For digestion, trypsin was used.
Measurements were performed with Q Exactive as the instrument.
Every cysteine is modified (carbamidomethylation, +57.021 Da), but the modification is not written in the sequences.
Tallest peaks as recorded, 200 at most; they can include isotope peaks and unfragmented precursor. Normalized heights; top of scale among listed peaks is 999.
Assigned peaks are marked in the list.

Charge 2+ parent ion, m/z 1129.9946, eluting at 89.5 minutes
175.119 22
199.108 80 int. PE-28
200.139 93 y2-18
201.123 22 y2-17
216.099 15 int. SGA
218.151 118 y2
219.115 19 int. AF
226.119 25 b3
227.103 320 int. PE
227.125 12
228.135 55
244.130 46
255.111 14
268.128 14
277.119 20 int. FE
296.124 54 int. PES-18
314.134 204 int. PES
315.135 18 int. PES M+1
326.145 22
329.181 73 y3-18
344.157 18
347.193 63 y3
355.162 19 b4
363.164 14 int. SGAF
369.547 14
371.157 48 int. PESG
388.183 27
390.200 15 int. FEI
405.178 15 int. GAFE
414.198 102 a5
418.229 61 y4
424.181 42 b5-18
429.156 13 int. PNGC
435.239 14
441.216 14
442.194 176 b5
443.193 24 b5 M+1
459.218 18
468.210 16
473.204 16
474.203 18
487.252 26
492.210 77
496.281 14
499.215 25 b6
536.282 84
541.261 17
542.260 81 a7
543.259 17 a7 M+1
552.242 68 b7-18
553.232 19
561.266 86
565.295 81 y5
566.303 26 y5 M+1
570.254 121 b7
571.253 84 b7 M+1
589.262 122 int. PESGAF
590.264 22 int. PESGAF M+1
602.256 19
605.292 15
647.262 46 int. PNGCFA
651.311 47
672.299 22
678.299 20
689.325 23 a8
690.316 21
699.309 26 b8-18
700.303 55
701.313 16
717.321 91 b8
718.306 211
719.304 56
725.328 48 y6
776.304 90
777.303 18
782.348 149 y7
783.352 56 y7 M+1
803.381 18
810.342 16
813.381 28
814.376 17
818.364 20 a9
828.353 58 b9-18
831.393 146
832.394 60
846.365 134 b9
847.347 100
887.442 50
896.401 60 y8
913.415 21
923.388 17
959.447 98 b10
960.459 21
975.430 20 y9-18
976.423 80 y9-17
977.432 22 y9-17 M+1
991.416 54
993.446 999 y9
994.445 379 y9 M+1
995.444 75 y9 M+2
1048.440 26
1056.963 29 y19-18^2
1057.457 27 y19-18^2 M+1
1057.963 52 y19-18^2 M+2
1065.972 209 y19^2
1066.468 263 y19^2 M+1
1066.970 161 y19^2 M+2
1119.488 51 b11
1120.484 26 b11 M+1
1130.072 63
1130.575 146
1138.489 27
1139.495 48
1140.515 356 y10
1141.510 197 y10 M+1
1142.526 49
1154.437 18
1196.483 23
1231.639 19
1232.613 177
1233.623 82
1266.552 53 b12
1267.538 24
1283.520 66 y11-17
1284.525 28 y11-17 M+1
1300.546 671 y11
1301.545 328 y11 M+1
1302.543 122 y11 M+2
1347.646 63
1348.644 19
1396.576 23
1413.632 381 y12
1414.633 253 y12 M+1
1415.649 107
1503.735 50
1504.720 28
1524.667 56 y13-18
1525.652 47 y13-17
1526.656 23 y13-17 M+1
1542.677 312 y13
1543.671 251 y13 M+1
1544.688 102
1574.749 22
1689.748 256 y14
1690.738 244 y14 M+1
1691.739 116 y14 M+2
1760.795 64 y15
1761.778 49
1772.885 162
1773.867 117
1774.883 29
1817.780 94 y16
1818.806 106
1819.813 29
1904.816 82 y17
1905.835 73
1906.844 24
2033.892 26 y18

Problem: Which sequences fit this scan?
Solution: GAPESGAFEICFPNGCFAEAK (near certain)